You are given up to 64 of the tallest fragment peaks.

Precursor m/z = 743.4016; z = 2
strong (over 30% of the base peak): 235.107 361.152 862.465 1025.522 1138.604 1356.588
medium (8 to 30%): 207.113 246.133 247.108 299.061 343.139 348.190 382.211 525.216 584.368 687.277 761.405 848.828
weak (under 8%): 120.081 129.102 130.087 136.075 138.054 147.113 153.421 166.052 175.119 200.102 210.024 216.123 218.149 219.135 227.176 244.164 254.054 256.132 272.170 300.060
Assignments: 147.113 (y1 +K) | 244.164 (y2 +P) | 761.405 (y8) | 862.465 (y9 +T) | 1025.522 (y10 +Y) | 1138.604 (y11 +L) | 235.107 (b2 +SF) | 348.190 (b3 +L) | 129.102 (y1-H2O) | 130.087 (y1-NH3) | 207.113 (a2) | 227.176 (internal-LL) | 120.081 (immonium F) | 136.075 (immonium Y)
Best match: SFLLYTSGSTGKPK
Match confidence: 99%
PTMs: none
Molecular formula: C68H108N16O21
Calculated monoisotopic mass: 1484.7875 Da
Mass error: +0.8 ppm
Intensity explained: 54%
Bonds covered: 7 of 13
From protein: Acetyl-coenzyme A synthetase (CHLRE_07g353450v5, A8JFR9)
Species: Chlamydomonas reinhardtii
Precursor neutral mass: 1484.789 Da
Order not fixed by the main ion series: S1-F2, S7-K12

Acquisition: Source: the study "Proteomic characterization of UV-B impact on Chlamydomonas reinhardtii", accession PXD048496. Species sampled: Chlamydomonas reinhardtii. Peptides were produced with trypsin as the protease. Data were collected on Q Exactive HF.